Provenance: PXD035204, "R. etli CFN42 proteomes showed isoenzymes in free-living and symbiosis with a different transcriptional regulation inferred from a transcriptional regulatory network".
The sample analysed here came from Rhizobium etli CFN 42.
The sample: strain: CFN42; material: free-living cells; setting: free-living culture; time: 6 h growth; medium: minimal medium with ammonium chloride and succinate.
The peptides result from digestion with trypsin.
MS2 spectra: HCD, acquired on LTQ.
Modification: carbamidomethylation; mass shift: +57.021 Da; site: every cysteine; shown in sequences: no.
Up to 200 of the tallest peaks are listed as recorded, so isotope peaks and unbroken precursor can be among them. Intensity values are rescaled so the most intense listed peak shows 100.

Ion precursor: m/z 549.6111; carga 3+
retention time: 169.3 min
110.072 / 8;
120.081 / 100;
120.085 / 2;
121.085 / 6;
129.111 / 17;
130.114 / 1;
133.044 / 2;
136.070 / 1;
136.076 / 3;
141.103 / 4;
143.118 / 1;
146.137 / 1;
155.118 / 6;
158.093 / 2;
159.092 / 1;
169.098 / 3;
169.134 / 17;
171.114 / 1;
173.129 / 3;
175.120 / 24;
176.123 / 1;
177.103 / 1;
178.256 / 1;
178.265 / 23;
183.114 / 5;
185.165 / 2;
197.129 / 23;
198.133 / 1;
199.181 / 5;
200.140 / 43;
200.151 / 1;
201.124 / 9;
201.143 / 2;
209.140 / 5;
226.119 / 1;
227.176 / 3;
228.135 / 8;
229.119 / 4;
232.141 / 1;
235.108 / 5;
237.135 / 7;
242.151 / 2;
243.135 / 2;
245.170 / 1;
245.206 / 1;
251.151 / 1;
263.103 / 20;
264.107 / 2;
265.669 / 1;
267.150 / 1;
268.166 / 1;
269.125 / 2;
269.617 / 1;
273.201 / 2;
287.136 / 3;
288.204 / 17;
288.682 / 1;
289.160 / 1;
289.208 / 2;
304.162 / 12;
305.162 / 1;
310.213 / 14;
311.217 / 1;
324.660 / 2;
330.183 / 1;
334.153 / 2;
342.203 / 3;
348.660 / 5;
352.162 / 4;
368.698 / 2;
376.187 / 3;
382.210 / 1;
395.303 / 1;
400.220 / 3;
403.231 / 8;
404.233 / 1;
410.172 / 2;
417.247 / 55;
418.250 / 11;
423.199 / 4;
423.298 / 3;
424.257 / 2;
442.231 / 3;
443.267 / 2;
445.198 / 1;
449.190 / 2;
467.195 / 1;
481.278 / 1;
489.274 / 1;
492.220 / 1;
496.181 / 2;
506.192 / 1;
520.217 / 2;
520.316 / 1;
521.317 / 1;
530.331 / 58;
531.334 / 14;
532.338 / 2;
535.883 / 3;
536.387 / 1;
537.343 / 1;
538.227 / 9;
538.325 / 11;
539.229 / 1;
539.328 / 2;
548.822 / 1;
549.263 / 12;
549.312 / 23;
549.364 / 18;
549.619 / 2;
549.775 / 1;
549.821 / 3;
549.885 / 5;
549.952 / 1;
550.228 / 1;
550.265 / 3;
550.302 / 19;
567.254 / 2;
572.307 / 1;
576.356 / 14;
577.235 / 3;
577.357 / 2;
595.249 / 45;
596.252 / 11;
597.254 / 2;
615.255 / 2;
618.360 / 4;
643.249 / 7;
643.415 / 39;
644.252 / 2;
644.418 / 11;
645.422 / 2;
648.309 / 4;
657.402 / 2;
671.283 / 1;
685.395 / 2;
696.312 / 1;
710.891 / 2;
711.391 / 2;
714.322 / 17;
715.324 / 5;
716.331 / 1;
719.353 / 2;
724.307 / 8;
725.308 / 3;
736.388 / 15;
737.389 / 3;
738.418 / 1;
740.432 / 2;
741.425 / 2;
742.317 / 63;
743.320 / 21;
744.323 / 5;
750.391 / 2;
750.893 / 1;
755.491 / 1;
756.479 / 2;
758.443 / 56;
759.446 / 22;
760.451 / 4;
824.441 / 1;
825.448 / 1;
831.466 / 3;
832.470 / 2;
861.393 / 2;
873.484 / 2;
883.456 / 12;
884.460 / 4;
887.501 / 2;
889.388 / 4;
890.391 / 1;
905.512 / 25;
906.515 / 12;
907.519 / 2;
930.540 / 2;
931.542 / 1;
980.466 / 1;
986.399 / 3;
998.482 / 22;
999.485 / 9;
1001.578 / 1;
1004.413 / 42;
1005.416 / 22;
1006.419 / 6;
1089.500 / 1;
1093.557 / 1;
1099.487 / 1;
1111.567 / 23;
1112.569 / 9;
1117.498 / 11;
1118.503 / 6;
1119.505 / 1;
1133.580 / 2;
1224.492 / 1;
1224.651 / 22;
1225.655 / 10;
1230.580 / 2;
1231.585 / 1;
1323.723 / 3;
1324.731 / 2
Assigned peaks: y1 +R 175.120 | y2 +E 304.162 | y3 +I 417.247 | y4 +L 530.331 | y4^2+ 265.669 | y5 +L 643.415 | y6 +D 758.443 | y7 +F 905.512 | b2 +HV 237.135 | b3 +D 352.162 | b4 +A 423.199 | b5 +D 538.227 | b5^2+ 269.617 | b6 +G 595.249 | b7 +F 742.317 | b8 +F 889.388 | b8^2+ 445.198 | b9 +D 1004.413 | b10 +L 1117.498 | b11 +L 1230.580 | y1-NH3 158.093 | y2-NH3 287.136 | y3-NH3 400.220 | y6-H2O 740.432 | y7-H2O 887.501 | b3-H2O 334.153 | b5-H2O 520.217 | b6-H2O 577.235 | b7-H2O 724.307 | b9-H2O 986.399 | b10-H2O 1099.487 | a2 209.140 | a6 567.254 | a7 714.322 | a8 861.393 | a10 1089.500 | internal-LL-CO 199.181 | internal-DL-CO 201.124 | internal-LL 227.176 | internal-DL 229.119 | internal-FD-CO 235.108 | internal-IE 243.135 | internal-FD 263.103 | internal-DLL 342.203 | internal-FDL 376.187 | internal-FFD 410.172 | internal-DGFF 467.195 | internal-FDLL 489.274 | immonium H 110.072 | immonium F 120.081 | immonium F M+1 121.085 | y1 M+1 176.123 | internal-FD M+1 264.107 | y3 M+1 418.250 | y4 M+1 531.334 | y4 M+2 532.338 | b5 M+1 539.229 | b6 M+1 596.252 | b6 M+2 597.254 | y5 M+1 644.418 | y5 M+2 645.422 | a7 M+1 715.324 | a7 M+2 716.331 | b7-H2O M+1 725.308 | b7 M+1 743.320 | b7 M+2 744.323 | y6 M+1 759.446 | y6 M+2 760.451 | b8 M+1 890.391 | y7 M+1 906.515 | y7 M+2 907.519 | b9 M+1 1005.416 | b9 M+2 1006.419 | b10 M+1 1118.503 | b10 M+2 1119.505 | b11 M+1 1231.585
Peptide matches:
1. HVDADGFFDLLIER | confident, 99%
Modified residues: none; Formula: C75H111N19O23; Precursor error: +0.9 ppm; Share of listed intensity explained: 60%; Bond coverage: 12 of 13; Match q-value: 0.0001; Residues whose order the peaks leave open: H1-V2